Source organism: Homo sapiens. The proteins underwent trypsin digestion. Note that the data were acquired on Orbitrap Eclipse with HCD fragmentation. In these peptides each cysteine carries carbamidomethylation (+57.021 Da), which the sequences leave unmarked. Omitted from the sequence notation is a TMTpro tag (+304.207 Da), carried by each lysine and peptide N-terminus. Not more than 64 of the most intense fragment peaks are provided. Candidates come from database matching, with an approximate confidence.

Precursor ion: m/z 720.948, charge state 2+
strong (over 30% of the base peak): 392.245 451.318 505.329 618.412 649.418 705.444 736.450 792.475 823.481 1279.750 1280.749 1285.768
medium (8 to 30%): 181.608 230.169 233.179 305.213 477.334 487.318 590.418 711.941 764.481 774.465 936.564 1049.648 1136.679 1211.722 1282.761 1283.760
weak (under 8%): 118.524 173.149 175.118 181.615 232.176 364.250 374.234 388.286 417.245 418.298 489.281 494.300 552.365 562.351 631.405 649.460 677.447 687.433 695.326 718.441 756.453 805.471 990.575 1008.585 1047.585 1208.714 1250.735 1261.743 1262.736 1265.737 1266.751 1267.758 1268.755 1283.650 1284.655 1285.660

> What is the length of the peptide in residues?
Residues: 8.

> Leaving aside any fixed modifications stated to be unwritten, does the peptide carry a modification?
Nope.

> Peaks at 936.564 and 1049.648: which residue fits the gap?
Observed 113.084, residue mass 113.084, matched to leucine or isoleucine (L/I).

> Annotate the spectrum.
451.318 -> y1 +K, 552.365 -> y2 +T, 649.418 -> y3 +P, 736.450 -> y4 +S, 823.481 -> y5 +S, 936.564 -> y6 +L, 1049.648 -> y7 +L, 392.245 -> b1 +S, 505.329 -> b2 +L, 618.412 -> b3 +L, 705.444 -> b4 +S, 792.475 -> b5 +S, 990.575 -> b7 +PT, 631.405 -> y3-18, 718.441 -> y4-18, 805.471 -> y5-18, 487.318 -> b2-18, 687.433 -> b4-18, 774.465 -> b5-18, 364.250 -> a1, 477.334 -> a2, 590.418 -> a3, 677.447 -> a4, 764.481 -> a5, 711.941 -> precursor-18^2+, 305.213 -> cleaved tag

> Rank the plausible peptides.
SLLSSPTK
Conf.: 99%

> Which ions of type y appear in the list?
y1, y2, y3, y4, y5, y6 and y7.

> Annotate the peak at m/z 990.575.
m/z 990.575 is assigned as b7, that is, the first 7 residues (SLLSSPT), charge 1+.